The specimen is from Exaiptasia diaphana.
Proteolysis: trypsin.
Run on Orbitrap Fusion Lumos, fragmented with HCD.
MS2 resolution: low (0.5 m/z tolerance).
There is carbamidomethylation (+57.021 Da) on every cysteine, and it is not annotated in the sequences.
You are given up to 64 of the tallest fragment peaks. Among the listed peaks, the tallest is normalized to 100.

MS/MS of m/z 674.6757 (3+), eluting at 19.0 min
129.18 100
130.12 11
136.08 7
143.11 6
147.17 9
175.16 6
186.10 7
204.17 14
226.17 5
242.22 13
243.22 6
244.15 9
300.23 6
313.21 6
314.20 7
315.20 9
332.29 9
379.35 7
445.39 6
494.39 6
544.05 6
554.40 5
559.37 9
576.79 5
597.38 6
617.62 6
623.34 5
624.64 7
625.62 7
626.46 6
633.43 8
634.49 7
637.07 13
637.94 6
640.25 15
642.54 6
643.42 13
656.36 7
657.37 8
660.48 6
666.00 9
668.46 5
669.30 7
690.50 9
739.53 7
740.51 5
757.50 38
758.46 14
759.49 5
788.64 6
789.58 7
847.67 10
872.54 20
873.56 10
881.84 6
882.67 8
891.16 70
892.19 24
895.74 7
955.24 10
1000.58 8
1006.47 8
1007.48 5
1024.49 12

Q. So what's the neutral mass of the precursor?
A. 2021.005 Da = 3 × (m/z − 1.00728).

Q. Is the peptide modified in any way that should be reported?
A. No modification to report.

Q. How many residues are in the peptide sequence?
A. Its length is 18 residues.

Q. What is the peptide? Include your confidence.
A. LKSAQDESYKDPTNLQGK, 99%

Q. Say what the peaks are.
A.
| m/z | ion |
|---|---|
| 129.18 | y1-H2O |
| 136.08 | imm(Y) |
| 147.17 | y1 |
| 204.17 | y2 |
| 242.22 | b2 |
| 314.20 | y3-H2O |
| 315.20 | y3-NH3 |
| 332.29 | y3 |
| 379.35 | y7^2+ |
| 445.39 | y4 |
| 559.37 | y5 |
| 633.43 | b11^2+ |
| 637.07 | y17^3+ |
| 643.42 | b6 |
| 660.48 | y6 |
| 690.50 | y12^2+ |
| 757.50 | y7 |
| 758.46 | y7 isotope |
| 789.58 | b14^2+ |
| 847.67 | y15^2+ |
| 872.54 | y8 |
| 873.56 | y8 isotope |
| 891.16 | y16^2+ |
| 955.24 | y17^2+ |
| 1000.58 | y9 |

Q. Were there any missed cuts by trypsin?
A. 2, C-terminal to K2 and K10.

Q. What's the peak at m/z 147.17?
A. m/z 147.17 is labelled y1, which refers to the last residue (K), charge 1+.

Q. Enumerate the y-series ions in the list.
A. y1, y2, y3, y4, y5, y6, y7, y8, y9, y12, y15, y16 and y17.